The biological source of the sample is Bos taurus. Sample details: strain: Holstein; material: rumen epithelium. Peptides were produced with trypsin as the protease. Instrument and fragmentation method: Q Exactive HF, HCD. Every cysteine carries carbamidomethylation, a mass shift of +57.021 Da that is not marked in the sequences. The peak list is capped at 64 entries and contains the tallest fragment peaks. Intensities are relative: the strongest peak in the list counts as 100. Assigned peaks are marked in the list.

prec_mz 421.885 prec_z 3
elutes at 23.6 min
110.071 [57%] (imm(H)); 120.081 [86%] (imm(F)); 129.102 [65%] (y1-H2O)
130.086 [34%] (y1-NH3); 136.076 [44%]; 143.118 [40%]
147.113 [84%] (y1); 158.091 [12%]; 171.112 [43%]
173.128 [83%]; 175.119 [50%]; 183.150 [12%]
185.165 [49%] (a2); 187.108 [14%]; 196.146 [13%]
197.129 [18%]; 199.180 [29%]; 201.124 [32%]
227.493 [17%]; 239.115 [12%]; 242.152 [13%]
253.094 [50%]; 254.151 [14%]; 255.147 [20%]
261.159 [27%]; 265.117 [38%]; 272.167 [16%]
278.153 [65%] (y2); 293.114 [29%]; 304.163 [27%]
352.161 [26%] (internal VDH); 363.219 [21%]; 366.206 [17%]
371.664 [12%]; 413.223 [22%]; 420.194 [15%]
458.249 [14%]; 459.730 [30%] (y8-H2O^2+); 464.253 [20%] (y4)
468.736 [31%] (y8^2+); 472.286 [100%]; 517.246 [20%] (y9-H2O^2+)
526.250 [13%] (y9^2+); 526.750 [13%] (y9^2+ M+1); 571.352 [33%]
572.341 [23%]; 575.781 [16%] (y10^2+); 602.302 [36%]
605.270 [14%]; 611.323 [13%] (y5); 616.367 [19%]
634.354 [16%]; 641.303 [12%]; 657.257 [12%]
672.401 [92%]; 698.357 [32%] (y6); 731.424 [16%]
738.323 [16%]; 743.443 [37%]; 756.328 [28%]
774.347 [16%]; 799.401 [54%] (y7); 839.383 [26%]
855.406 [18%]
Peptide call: IVDHTSFSVMK
ID confidence: near certain
Calculated monoisotopic mass: 1262.6329 Da | Explained intensity: 36% | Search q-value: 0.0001 | Measured neutral mass: 1262.633 Da | Residues whose order the peaks leave open: S8-V9